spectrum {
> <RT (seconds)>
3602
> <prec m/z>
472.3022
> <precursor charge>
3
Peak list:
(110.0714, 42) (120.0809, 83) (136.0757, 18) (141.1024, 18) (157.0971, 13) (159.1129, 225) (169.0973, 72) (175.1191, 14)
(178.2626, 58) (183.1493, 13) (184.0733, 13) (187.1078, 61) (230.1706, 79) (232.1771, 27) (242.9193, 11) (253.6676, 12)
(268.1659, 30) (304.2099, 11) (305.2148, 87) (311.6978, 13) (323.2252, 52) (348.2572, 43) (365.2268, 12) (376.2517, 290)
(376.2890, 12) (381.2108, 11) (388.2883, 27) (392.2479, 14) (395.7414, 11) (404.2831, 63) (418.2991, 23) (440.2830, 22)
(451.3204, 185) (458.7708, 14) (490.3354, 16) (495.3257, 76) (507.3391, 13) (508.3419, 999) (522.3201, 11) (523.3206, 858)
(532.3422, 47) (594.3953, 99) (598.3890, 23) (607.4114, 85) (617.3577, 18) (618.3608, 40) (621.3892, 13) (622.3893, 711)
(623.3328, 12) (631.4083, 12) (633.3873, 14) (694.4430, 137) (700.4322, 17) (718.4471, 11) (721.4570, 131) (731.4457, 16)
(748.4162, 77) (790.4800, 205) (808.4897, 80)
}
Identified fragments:
  451.3204 y(1) +K[+304.2071]
  508.3419 y(2) +G
  607.4114 y(3) +V
  304.2099 y(3) 2+
  694.4430 y(4) +S
  376.2517 b(1) +[+304.2071]-A
  523.3206 b(2) +F
  622.3893 b(3) +V
  721.4570 b(4) +V
  808.4897 b(5) +S
  790.4800 b(5)-H2O
  348.2572 a(1)
  495.3257 a(2)
  594.3953 a(3)
  157.0971 int. VG
  159.1129 int. VS-CO
  169.0973 int. VS-H2O
  187.1078 int. VS
  120.0809 F immonium
  305.2148 cleaved tag
Proposed peptide: [+304.2071]-AFVVSVGK[+304.2071], 0.99
Modified residues: a TMTpro tag on the N-terminus and a TMTpro tag on K8 | Calculated mass: 1413.8841 Da | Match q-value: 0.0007 | Protein: Obscurin (Obscn, A2AAJ9) | Residues: 17-24

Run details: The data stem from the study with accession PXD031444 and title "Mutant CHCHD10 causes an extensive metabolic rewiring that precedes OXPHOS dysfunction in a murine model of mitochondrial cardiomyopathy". The biological source of the sample is Mus musculus. The sample: material: heart. The proteins were cleaved with trypsin. Acquisition: HCD on Orbitrap Fusion Lumos.